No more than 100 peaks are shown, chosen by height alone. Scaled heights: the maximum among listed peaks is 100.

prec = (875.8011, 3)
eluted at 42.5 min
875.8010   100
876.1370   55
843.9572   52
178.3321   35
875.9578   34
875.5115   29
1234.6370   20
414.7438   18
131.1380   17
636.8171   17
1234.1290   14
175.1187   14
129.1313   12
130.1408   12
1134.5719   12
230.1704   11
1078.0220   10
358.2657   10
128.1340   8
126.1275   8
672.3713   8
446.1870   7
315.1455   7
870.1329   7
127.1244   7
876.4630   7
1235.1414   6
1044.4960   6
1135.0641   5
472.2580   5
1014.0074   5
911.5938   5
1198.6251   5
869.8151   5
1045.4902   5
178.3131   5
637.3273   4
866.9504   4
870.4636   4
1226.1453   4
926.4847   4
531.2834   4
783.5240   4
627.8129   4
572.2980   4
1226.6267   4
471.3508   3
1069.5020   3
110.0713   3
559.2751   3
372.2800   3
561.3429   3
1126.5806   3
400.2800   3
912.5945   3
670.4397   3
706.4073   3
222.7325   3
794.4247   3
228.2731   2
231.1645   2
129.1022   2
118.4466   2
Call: K[+229.1629]IQALQQQADEAEDRAQGLQR
Posterior probability: 75%
Alternative assignments: [+229.1629]-KIQALQQQADEAEDRAQGLQR (prob. 20%)
Source protein: Tropomyosin alpha-4 chain (TPM4, P67936)
Taxon: Homo sapiens
Peak identities, assuming the first:
  126.1275 tag reporter
  127.1244 tag reporter
  128.1340 tag reporter
  129.1313 tag reporter
  130.1408 tag reporter
  131.1380 tag reporter
  175.1187 y_1
  230.1704 whole tag
  414.7438 y_7++
  471.3508 b_2
  472.2580 y_8++
  572.2980 y_10++
  627.8129 y_11-H2O++
  636.8171 y_11++
  670.4397 b_4
  672.3713 y_6
  783.5240 b_5
  869.8151 p-H2O+++
  870.1329 p-NH3+++
  870.4636 p-NH3+++ isotope
  875.8010 p+++
  876.1370 p+++ isotope
  911.5938 b_6
  912.5945 b_6 isotope
  926.4847 y_8-NH3
  1014.0074 y_18++
  1069.5020 y_19-NH3++
  1078.0220 y_19++
  1126.5806 y_10-NH3
  1134.5719 y_20++
  1135.0641 y_20++ isotope
  1226.1453 b_20++

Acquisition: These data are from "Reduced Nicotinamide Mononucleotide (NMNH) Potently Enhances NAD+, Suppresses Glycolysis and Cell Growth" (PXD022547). The analysed material came from Homo sapiens. The sample: material: cultured cells. enzyme=trypsin. The instrument in this experiment was Orbitrap Fusion Lumos; ions were fragmented by HCD.